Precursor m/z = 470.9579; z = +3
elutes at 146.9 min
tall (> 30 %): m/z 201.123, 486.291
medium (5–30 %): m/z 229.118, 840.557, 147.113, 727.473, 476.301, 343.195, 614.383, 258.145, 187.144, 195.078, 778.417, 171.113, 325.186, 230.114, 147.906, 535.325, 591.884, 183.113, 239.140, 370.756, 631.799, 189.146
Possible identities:
1) DLLTQLLKPLEK (99%)
Modifications: none
Formula: C65H115N15O19
Theoretical neutral mass: 1409.8494 Da
Precursor mass error: +1.8 ppm
Explained intensity: 79%
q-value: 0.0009
Protein: Signal recognition particle receptor FtsY (ftsY, Q1LRQ9)
Location: 120-131
Protein's organism: Cupriavidus metallidurans
Precursor neutral mass: 1409.852 Da
Peak annotations: y1 (147.11), y4 (486.29), y5 (614.38), y6 (727.47), y7 (840.56), y9²⁺ (535.33), y10²⁺ (591.88), b2 (229.12), y2-H2O (258.15), y8-NH3²⁺ (476.30), a2 (201.12), int TQ (230.11), int LTQ-H2O (325.19), int LTQ (343.20)

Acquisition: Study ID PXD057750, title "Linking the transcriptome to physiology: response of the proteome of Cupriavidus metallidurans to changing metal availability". The sample was prepared from Cupriavidus metallidurans CH34. Conditions of this sample: medium: Tris-buffered mineral salt medium with sodium gluconate. Proteolysis was carried out with trypsin. Fragment spectra were generated by HCD and measured on Orbitrap Exploris 480.